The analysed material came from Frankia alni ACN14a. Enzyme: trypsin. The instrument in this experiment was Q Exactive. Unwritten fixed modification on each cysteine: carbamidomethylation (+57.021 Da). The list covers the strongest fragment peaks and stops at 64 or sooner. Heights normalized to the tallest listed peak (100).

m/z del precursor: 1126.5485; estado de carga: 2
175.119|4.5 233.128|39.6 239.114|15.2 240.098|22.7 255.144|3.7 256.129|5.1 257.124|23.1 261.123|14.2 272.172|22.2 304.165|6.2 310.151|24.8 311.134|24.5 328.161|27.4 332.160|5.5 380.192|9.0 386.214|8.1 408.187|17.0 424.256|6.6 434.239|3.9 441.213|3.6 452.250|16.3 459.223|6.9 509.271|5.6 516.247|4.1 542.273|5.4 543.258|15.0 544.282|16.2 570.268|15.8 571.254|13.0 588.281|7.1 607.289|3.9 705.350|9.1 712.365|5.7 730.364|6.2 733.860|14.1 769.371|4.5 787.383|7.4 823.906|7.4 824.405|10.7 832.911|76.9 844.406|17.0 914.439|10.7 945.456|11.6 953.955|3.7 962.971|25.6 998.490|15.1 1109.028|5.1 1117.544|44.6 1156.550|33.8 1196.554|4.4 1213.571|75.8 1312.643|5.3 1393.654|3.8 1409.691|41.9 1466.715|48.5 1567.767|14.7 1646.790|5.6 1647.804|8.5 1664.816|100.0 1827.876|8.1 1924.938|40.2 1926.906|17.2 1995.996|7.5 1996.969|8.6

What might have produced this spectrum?
1. QQAPYPTGPVGPNTGGWGTNPR: 0.99

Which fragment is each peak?
  175.12 y1
  233.13 internal PY-CO
  239.11 b2-H2O
  240.10 b2-NH3
  255.14 y2-NH3
  256.13 internal PTG
  257.12 b2
  261.12 internal PY
  272.17 y2
  310.15 b3-H2O
  311.13 b3-NH3
  328.16 b3
  332.16 internal APY
  386.21 y3
  408.19 b4-NH3
  452.25 internal PTGPV
  459.22 internal PYPT
  509.27 internal PTGPVG
  516.25 internal PYPTG
  544.28 y5
  570.27 b5-H2O
  571.25 b5-NH3
  588.28 b5
  607.29 y12^2+
  705.35 y14^2+
  730.36 y6
  733.86 y15^2+
  769.37 y7-H2O
  787.38 y7
  823.91 y17-H2O^2+
  824.41 y17-NH3^2+
  832.91 y17^2+
  844.41 y8
  914.44 y18^2+
  945.46 y9
  953.96 y19-H2O^2+
  962.97 y19^2+
  998.49 y20^2+
  1117.54 precursor-H2O^2+
  1156.55 y11
  1196.55 y12-NH3
  1213.57 y12
  1312.64 y13
  1409.69 y14
  1466.72 y15
  1567.77 y16
  1646.79 y17-H2O
  1647.80 y17-H2O isotope
  1664.82 y17
  1827.88 y18
  1924.94 y19